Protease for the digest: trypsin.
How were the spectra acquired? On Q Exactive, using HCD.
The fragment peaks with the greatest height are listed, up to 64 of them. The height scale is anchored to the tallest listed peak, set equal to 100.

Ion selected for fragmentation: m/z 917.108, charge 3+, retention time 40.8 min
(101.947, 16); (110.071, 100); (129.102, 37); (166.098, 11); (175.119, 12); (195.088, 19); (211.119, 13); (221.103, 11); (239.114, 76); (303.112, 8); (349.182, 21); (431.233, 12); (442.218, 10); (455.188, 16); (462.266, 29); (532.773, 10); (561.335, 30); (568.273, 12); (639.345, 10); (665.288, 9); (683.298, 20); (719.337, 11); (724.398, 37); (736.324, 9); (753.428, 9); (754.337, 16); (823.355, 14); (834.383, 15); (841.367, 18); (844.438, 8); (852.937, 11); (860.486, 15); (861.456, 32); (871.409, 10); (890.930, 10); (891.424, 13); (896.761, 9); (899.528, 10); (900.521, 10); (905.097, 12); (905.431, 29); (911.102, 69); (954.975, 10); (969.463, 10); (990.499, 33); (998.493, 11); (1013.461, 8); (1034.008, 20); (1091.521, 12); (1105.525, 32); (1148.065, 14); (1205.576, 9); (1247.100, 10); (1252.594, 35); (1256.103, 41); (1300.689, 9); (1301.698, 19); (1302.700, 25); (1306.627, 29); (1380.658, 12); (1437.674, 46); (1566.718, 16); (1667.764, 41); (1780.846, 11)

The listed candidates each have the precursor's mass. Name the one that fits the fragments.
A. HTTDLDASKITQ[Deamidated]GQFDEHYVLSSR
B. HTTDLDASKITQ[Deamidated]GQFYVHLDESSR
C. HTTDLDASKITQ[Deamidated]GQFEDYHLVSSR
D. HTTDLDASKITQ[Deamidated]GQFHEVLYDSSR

Option A: HTTDLDASKITQ[Deamidated]GQFDEHYVLSSR.

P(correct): 99%
Peak identities: immonium H 110.07, y1 175.12, a2 211.12, b2-H2O 221.10, b2 239.11, y3 349.18, y7 2+ 431.23, b4 455.19, y4 462.27, b10-H2O 2+ 532.77, y5 561.34, b5 568.27, b6-H2O 665.29, b6 683.30, y12 2+ 719.34, y6 724.40, b7-H2O 736.32, b7 754.34, b8-H2O 823.36, y14 2+ 834.38, b8 841.37, y7-NH3 844.44, y7 861.46, b16-H2O 2+ 871.41, y15 2+ 890.93, y15 2+ iso1 891.42, p-H2O 3+ 911.10, y16 2+ 954.98, b9 969.46, y8 990.50, y17 2+ 998.49, b18 2+ 1013.46, y18 2+ 1034.01, y19 2+ 1091.52, y9 1105.53, y20 2+ 1148.07, y21 2+ 1205.58, y22-H2O 2+ 1247.10, y10 1252.59, y22 2+ 1256.10, y23 2+ 1306.63, y11 1380.66, y12 1437.67, y13 1566.72, y14 1667.76, y15 1780.85